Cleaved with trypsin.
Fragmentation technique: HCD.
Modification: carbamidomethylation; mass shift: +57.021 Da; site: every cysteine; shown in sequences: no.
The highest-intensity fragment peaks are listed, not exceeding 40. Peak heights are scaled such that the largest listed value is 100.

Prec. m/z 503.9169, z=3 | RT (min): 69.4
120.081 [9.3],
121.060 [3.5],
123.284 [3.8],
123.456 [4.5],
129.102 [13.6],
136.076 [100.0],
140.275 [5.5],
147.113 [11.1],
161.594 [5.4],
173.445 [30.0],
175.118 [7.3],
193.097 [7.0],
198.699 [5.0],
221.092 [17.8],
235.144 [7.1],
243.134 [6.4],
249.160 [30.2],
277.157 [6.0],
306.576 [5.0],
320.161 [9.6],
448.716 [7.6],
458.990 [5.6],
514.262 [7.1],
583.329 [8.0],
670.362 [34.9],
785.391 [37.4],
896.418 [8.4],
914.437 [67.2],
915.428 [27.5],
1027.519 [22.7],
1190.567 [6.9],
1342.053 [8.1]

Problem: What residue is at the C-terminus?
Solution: Residue: arginine (R).

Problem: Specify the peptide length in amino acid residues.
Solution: Residues: 13.

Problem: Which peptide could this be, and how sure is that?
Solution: YGVYLEDSGHTLR, 0.99

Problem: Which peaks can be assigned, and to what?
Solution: 136.076: immonium Y | 175.118: y1 | 193.097: a2 | 221.092: b2 | 243.134: int LE | 320.161: b3 | 448.716: y8-H2O++ | 514.262: y9++ | 583.329: y5 | 670.362: y6 | 785.391: y7 | 896.418: y8-H2O | 914.437: y8 | 1027.519: y9 | 1190.567: y10

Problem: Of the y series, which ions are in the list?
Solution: y1, y5, y6, y7, y8, y9 and y10.

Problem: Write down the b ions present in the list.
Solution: b2 and b3.

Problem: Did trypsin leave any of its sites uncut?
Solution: No, none.